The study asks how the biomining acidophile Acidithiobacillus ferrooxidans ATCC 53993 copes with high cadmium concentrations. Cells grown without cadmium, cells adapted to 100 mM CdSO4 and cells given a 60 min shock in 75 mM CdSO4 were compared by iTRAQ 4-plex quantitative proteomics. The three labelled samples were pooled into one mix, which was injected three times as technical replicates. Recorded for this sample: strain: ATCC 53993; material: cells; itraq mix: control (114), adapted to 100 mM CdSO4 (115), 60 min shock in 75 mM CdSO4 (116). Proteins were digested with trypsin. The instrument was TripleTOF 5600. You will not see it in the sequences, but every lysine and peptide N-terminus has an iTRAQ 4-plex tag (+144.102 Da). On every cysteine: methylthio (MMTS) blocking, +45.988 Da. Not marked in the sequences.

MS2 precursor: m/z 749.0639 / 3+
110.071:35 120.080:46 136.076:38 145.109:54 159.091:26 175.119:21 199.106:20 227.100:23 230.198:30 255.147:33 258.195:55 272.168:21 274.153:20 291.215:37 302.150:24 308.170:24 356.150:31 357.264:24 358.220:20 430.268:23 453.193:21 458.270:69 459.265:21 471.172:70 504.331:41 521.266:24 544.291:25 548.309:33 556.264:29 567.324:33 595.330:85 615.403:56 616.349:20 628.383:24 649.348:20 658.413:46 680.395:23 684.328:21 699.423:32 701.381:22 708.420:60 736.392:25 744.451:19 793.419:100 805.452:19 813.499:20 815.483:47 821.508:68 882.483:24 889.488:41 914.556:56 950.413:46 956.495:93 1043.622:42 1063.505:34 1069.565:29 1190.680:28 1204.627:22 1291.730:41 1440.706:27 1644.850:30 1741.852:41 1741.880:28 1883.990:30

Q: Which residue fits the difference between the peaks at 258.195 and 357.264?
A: Subtraction gives 99.069, which matches the residue mass of valine (V) (99.068).

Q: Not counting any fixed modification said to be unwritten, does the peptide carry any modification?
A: None to report.

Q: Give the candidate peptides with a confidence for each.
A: IVFPGFCTFEVAEKPAR (prob. 0.98)

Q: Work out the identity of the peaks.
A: 120.080 [imm. F] | 145.109 [cleaved tag] | 175.119 [y1] | 230.198 [a1] | 258.195 [b1] | 302.150 [internal FPG] | 357.264 [b2] | 504.331 [b3] | 615.403 [y4] | 658.413 [b5] | 744.451 [y5] | 815.483 [y6] | 914.556 [y7] | 1190.680 [y9] | 1291.730 [y10] | 1440.706 [y11] | 1741.852 [y14]

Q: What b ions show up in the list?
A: b1, b2, b3 and b5.